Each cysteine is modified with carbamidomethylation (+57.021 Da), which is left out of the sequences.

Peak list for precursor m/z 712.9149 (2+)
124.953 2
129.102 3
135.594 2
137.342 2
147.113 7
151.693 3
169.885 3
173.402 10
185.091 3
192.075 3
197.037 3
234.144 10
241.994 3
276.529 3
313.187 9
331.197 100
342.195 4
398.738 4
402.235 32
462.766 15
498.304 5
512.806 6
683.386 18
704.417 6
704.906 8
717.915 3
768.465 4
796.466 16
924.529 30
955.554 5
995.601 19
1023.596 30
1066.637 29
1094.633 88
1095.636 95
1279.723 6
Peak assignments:
147.11,y(1)
234.14,y(2)
331.20,y(3)
402.24,y(4)
955.55,y(10)
683.39,b(7)
342.20,b(7)^2
796.47,b(8)
398.74,b(8)^2
924.53,b(9)
462.77,b(9)^2
1023.60,b(10)
1094.63,b(11)
129.10,y(1)-H2O
313.19,y(3)-H2O
995.60,a(10)
1066.64,a(11)
185.09,internal PS
1095.64,b(11) M+1
Leading candidate: VRDVGGVIQVAPSK (secure)
PTMs: none
Chemical formula: C62H109N19O19
Monoisotopic mass: 1423.8147 Da
Intensity explained: 88%
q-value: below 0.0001
Protein: Foldase protein PrsA (prsA, A0A0D8FUV8)
Residues: 309-322
Residues whose order the peaks leave open: V1-V4, G5-V7

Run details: Material from Ferrimicrobium acidiphilum DSM 19497 was analysed. Sample conditions: strain: DSM 19497; material: cells. Digestion enzyme: trypsin. Note that the data were acquired on Orbitrap Fusion with HCD fragmentation.